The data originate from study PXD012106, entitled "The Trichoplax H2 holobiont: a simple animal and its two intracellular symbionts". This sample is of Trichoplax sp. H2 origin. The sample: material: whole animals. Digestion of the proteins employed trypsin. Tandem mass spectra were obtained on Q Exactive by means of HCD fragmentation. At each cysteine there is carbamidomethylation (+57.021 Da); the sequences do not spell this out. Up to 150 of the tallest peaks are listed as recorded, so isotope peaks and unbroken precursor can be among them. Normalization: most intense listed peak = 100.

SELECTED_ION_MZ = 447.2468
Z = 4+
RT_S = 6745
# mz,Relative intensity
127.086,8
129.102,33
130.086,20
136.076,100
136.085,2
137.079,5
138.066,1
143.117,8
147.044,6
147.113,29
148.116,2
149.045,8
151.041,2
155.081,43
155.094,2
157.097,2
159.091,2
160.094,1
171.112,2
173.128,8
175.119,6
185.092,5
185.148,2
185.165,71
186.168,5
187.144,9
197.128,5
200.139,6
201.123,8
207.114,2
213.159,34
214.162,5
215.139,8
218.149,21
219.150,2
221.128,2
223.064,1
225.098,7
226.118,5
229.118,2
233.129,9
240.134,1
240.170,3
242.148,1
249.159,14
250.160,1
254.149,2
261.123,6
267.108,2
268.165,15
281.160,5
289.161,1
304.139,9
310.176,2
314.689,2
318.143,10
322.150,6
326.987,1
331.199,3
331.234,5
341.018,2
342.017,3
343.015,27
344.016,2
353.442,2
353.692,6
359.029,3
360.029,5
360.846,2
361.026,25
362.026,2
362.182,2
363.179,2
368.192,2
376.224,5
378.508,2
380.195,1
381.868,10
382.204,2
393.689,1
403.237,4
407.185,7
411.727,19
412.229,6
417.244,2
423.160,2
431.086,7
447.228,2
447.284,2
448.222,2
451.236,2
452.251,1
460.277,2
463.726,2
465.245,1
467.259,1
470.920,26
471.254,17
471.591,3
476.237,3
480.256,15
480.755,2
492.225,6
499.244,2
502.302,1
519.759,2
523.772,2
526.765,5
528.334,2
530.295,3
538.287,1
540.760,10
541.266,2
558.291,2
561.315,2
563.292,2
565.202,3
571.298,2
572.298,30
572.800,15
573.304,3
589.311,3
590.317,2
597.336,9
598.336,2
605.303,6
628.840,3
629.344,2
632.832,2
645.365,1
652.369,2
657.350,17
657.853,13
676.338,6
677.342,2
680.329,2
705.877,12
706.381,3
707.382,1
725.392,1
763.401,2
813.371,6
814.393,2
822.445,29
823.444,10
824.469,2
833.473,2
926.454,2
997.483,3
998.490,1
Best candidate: VLYPGLPSHPQHEIAK [very high]
Monoisotopic mass: 1784.9574 Da
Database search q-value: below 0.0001
Observed mass: 1784.958 Da
Residues the ladder does not order: V1-L2
Identified fragments:
m/z 147.113: y1
m/z 218.149: y2
m/z 331.234: y3
m/z 460.277: y4
m/z 597.336: y5
m/z 725.392: y6
m/z 822.445: y7
m/z 411.727: y7^2
m/z 480.256: y8^2
m/z 523.772: y9^2
m/z 572.298: y10^2
m/z 381.868: y10^3
m/z 628.840: y11^2
m/z 657.350: y12^2
m/z 705.877: y13^2
m/z 470.920: y13^3
m/z 353.442: y13^4
m/z 213.159: b2
m/z 376.224: b3
m/z 530.295: b5
m/z 129.102: y1-H2O
m/z 130.086: y1-NH3
m/z 200.139: y2-H2O
m/z 201.123: y2-NH3
m/z 563.292: y10-H2O^2
m/z 185.165: a2
m/z 502.302: a5
m/z 127.086: internal-PG-CO
m/z 143.117: internal-GL-CO
m/z 155.081: internal-PG
m/z 157.097: internal-PS-CO
m/z 171.112: internal-GL
m/z 185.092: internal-PS
m/z 225.098: internal-SH
m/z 226.118: internal-PQ
m/z 233.129: internal-YP-CO
m/z 261.123: internal-YP
m/z 267.108: internal-HE
m/z 268.165: internal-PGL
m/z 304.139: internal-PSH-H2O
m/z 318.143: internal-YPG
m/z 322.150: internal-PSH
m/z 362.182: internal-HEI-H2O
m/z 363.179: internal-HPQ
m/z 380.195: internal-HEI
m/z 452.251: internal-PGLPS
m/z 589.311: internal-PGLPSH
m/z 605.303: internal-PQHEI
m/z 676.338: internal-PQHEIA
m/z 136.076: imm. Y
m/z 137.079: imm. Y isotope
m/z 148.116: y1 isotope
m/z 186.168: a2 isotope
m/z 214.162: b2 isotope
m/z 219.150: y2 isotope
m/z 382.204: y10^3 isotope
m/z 412.229: y7^2 isotope
m/z 471.254: y13^3 isotope
m/z 471.591: y13^3 2nd isotope
m/z 480.755: y8^2 isotope
m/z 572.800: y10^2 isotope
m/z 573.304: y10^2 2nd isotope
m/z 590.317: internal-PGLPSH isotope
m/z 598.336: y5 isotope
m/z 629.344: y11^2 isotope
m/z 657.853: y12^2 isotope
m/z 677.342: internal-PQHEIA isotope
m/z 706.381: y13^2 isotope
m/z 823.444: y7 isotope